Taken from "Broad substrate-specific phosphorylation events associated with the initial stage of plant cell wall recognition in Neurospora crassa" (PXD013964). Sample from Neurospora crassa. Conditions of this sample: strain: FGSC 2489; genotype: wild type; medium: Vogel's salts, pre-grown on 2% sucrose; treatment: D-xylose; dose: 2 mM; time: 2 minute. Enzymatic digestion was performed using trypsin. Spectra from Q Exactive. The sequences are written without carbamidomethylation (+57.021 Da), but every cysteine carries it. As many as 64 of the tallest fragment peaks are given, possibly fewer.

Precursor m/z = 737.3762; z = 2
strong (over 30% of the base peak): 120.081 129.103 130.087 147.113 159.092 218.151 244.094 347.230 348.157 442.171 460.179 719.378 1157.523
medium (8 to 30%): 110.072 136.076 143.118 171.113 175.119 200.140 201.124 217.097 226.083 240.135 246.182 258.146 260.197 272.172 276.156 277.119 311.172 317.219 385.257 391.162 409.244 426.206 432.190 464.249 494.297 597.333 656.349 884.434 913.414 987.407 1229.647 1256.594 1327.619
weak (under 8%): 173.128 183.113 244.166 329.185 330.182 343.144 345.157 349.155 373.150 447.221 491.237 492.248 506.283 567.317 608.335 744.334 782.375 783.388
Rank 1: VAWVERDGEDVAK
Certainty: 90%
PTMs: none; Formula: C64H100N18O22; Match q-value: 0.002; Measured neutral mass: 1472.738 Da
Peak identities: 129.103 (y1-H2O+), 147.113 (y1+), 1157.523 (b10+), 130.087 (y1-NH3+), 218.151 (y2+), 159.092 (W immonium), 143.118 (a2+), 201.124 (y2-NH3+), 317.219 (y3+), 171.113 (b2+), 1327.619 (b12+), 1256.594 (b11+), 200.140 (y2-H2O+)